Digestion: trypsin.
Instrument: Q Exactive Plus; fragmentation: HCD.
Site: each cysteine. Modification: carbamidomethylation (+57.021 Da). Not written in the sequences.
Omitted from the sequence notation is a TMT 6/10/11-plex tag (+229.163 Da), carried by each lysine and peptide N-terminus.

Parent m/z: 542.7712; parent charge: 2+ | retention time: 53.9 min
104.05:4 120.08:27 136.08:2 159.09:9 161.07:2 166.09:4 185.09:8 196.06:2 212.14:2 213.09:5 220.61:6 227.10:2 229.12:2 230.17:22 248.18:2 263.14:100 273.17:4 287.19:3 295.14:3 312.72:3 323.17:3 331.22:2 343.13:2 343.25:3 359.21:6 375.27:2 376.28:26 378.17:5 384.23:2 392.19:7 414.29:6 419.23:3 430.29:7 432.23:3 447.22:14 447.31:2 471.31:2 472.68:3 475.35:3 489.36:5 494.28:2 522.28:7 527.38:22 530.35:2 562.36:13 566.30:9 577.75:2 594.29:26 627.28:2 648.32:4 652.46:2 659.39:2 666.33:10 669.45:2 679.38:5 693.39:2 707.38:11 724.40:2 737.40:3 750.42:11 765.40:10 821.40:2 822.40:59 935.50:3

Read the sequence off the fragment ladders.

Precursor: m/z 542.7712; charge: 2+; neutral mass: 1083.528 Da.

y series, read from the C-terminus, beginning at water plus a proton (19.018):
y1 166.09: +147.07 = F
y2 263.14: +97.05 = P
y3 378.17: +115.03 = D
Gap between the last y ion and the whole peptide (MH+): 706.37 = a gap of unknown composition

The b series goes from the N-terminus, and its starting value is a proton (1.007):
b1 287.19: +286.18 = G with the terminal +229.16
b2 447.22: +160.03 = C(+57.02)
b3 594.29: +147.07 = F
b4 707.38: +113.09 = L/I
b5 822.40: +115.02 = D
MH+ - H2O - last b ion: 244.12 = maybe F + P, or L/I + M; order not shown

The peptide comes out as GCFLDPF, calculated mass 1083.526 Da. These steps cannot tell L from I.

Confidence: almost certain
Peak labels:
imm. F: 120.08
y1: 166.09
internal DP-CO: 185.09
internal DP: 213.09
internal LD: 229.12
whole tag: 230.17
y2: 263.14
b1: 287.19
y3: 378.17
a2: 419.23
b2: 447.22
a3: 566.30
b3: 594.29
a4: 679.38
b4: 707.38
b5: 822.40